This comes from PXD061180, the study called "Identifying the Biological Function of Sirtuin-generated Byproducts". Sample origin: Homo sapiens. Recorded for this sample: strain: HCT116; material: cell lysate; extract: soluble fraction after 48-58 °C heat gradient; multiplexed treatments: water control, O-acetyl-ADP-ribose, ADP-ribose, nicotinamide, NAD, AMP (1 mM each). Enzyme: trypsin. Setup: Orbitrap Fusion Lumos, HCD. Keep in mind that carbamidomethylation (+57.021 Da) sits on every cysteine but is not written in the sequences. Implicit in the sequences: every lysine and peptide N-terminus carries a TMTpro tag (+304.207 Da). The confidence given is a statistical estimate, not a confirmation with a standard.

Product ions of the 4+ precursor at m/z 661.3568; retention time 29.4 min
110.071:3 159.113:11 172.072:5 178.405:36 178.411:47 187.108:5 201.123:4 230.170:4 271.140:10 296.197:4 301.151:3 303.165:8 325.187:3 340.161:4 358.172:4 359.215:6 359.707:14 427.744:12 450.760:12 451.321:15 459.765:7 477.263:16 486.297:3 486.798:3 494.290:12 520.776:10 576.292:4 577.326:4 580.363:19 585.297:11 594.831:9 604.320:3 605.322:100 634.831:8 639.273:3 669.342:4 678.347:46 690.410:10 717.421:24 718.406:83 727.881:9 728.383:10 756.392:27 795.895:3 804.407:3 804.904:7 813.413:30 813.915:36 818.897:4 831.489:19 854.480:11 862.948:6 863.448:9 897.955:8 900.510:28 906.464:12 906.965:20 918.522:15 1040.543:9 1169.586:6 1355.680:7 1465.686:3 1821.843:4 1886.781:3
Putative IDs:
  GDQLLSVNGVSVEGEHHEK [99%]
Modified residues: only the fixed ones; Chemical formula: C101[13C]14H186N28[15N]4O38; Precursor mass error: +0.9 ppm; Bonds covered: 16 of 18; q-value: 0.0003; Neutral mass: 2641.398 Da; Residues the ladder does not order: G1-D2, G14-E15
Fragment matches: {"imm(H)": 110.071, "int SV-CO": 159.113, "int NG": 172.072, "int SV": 187.108, "int LS": 201.123, "int VNG": 271.140, "int SVN": 301.151, "int SVNG": 358.172, "y3++": 359.215, "y4++": 427.744, "y1": 451.321, "b2": 477.263, "y6++": 520.776, "y7-H2O++": 576.292, "a3": 577.326, "y2": 580.363, "y7++": 585.297, "b3": 605.322, "y8++": 634.831, "y9-H2O++": 669.342, "y9++": 678.347, "a4": 690.410, "y3": 717.421, "b4": 718.406, "y10++": 727.881, "y10++ isotope": 728.383, "y11++": 756.392, "y12-H2O++": 804.407, "y12-NH3++": 804.904, "y12++": 813.413, "y12++ isotope": 813.915, "b5": 831.489, "y4": 854.480, "y13++": 862.948, "y13++ isotope": 863.448, "y14-NH3++": 897.955, "b6-H2O": 900.510, "y14++": 906.464, "y14++ isotope": 906.965, "b6": 918.522, "y6": 1040.543, "y7": 1169.586, "y9": 1355.680}